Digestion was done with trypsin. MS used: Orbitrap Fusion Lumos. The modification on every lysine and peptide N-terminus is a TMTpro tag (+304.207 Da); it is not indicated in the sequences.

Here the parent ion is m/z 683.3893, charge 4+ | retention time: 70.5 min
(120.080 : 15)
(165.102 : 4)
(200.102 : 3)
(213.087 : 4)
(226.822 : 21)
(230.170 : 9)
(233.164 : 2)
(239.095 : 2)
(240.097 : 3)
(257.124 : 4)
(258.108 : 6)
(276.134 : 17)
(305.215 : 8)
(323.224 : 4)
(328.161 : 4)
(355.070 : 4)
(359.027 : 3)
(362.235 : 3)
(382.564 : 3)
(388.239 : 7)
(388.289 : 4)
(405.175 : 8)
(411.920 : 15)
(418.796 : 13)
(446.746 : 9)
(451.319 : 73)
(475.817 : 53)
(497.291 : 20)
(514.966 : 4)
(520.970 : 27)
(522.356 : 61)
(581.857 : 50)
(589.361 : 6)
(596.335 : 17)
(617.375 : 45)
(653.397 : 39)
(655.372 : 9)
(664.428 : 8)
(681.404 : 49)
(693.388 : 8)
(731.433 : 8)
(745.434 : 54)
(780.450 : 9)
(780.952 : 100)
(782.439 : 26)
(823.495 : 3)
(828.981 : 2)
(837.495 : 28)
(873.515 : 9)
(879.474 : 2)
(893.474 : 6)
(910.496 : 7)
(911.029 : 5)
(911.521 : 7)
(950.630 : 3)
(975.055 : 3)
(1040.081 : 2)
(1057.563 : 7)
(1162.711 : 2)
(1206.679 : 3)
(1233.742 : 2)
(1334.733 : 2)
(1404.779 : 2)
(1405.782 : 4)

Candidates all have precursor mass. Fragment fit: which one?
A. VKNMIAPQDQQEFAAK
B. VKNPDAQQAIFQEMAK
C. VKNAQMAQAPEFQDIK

The answer is VKNPDAQQAIFQEMAK, option B. Matched ions (b and y): 5 for A, 19 for B and 4 for C.

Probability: 99%
Fragment assignments:
m/z 120.08: imm F
m/z 200.10: AQ internal
m/z 213.09: PD internal
m/z 240.10: QE-H2O internal
m/z 257.12: QQ internal
m/z 258.11: QE internal
m/z 276.13: FQ internal
m/z 305.22: tag ion
m/z 328.16: AQQ internal
m/z 405.18: FQE internal
m/z 418.80: b2++
m/z 446.75: y5-H2O++
m/z 451.32: y1
m/z 475.82: b3++
m/z 522.36: y2
m/z 581.86: b5++
m/z 617.38: b6++
m/z 653.40: y3
m/z 681.40: b7++
m/z 745.43: b8++
m/z 780.95: b9++
m/z 782.44: y4
m/z 828.98: b10-NH3++
m/z 837.50: b10++
m/z 893.47: y5-NH3
m/z 910.50: y5
m/z 911.03: b11++
m/z 950.63: b3
m/z 975.06: b12++
m/z 1057.56: y6
m/z 1162.71: b5
m/z 1233.74: b6